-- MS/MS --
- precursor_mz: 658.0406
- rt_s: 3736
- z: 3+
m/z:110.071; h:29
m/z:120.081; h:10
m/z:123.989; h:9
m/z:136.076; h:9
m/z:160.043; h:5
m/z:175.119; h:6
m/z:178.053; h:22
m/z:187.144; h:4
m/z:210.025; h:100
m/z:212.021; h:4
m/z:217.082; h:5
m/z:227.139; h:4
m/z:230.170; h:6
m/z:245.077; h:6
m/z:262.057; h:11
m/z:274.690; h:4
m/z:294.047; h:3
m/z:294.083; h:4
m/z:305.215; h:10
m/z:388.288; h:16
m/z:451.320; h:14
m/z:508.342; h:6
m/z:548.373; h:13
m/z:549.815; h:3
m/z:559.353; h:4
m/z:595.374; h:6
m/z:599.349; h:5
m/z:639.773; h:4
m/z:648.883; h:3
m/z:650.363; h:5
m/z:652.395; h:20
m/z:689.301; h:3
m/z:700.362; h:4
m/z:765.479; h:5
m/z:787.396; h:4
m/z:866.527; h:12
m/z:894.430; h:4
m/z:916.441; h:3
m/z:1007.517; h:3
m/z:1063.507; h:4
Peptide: DEGC(cam)K(tmtpro)LVTIGSGK(tmtpro) 99%
Mods: carbamidomethylation on C4, a TMTpro tag on K5 and a TMTpro tag on K13; Calculated mass: 1971.0956 Da; Matched intensity: 25%
What each peak is:
217.082: a2+
245.077: b2+
305.215: intact tag
451.320: y1+
508.342: y2+
595.374: y3+
650.363: internal GC(cam)K(tmtpro)
652.395: y4+
765.479: y5+
866.527: y6+
894.430: b5+
1007.517: b6+

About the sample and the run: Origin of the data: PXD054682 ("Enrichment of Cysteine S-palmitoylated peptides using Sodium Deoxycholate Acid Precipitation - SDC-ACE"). Species in the dataset: Acyrthosiphon pisum and Mus musculus. Enzymatic digestion was performed using trypsin. Fragmented using HCD.